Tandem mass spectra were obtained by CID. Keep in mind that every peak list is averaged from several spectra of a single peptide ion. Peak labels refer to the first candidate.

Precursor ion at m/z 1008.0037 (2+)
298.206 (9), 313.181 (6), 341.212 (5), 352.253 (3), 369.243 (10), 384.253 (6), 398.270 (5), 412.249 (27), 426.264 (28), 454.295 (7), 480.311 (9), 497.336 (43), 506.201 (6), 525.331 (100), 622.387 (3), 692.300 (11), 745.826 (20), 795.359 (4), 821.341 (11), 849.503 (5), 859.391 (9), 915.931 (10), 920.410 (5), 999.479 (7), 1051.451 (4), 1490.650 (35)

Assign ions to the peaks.
b3 298.206 | internal-LAGV 341.212 | b4 369.243 | a5 398.270 | b5 426.264 | a6 497.336 | y4 506.201 | b6 525.331 | b7 622.387 | y6 692.300 | y13++ 745.826 | y14++ 795.359 | y7 821.341 | b9 849.503 | y16++ 859.391 | y17++ 915.931 | y8 920.410 | p-NH3++ 999.479 | y9 1051.451 | y13 1490.650

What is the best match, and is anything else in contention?
ALLAGVPNLDMVESVDDEK (very strong, 99%)

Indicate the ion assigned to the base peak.
m/z 525.331 is labelled b6, which refers to the first 6 residues (ALLAGV), charge 1+.

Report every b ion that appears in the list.
b3, b4, b5, b6, b7 and b9.

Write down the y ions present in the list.
y4, y6, y7, y8, y9, y13, y14, y16 and y17.